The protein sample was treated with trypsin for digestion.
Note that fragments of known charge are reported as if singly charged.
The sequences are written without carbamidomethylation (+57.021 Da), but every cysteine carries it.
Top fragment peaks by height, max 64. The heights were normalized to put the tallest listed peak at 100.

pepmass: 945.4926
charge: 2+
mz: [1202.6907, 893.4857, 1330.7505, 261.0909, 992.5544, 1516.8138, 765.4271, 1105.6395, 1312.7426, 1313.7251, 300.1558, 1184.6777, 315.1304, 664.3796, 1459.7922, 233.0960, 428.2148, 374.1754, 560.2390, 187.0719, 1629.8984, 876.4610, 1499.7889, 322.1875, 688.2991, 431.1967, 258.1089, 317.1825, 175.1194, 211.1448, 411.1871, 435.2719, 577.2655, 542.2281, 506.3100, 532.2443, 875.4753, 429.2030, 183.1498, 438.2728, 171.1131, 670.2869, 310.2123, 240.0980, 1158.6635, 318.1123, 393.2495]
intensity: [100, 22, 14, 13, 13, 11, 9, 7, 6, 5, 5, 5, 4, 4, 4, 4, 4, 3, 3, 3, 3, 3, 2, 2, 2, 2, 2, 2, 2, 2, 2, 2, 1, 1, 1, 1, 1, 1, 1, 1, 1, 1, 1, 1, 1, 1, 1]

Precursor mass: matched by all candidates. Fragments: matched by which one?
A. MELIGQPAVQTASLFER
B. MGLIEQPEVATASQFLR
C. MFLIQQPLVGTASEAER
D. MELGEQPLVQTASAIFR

Chosen: D (MELGEQPLVQTASAIFR). The matched b and y ions number 5 for A, 4 for B, 1 for C and 19 for D.

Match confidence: near certain, 99%
Assigned peaks:
171.1131  internal LG
175.1194  y1
183.1498  internal PL-CO
187.0719  internal GE
211.1448  internal PL
233.0960  a2
240.0980  internal EQ-H2O
258.1089  internal EQ
261.0909  b2
300.1558  internal ELG
310.2123  internal PLV
315.1304  internal GEQ
322.1875  y2
374.1754  b3
428.2148  internal LGEQ
431.1967  b4
435.2719  y3
438.2728  internal QPLV
506.3100  y4
532.2443  a5
542.2281  b5-H2O
560.2390  b5
664.3796  y6
670.2869  b6-H2O
688.2991  b6
765.4271  y7
875.4753  y8-H2O
876.4610  y8-NH3
893.4857  y8
992.5544  y9
1105.6395  y10
1184.6777  y11-H2O
1202.6907  y11
1312.7426  y12-H2O
1313.7251  y12-NH3
1330.7505  y12
1459.7922  y13
1499.7889  y14-NH3
1516.8138  y14
1629.8984  y15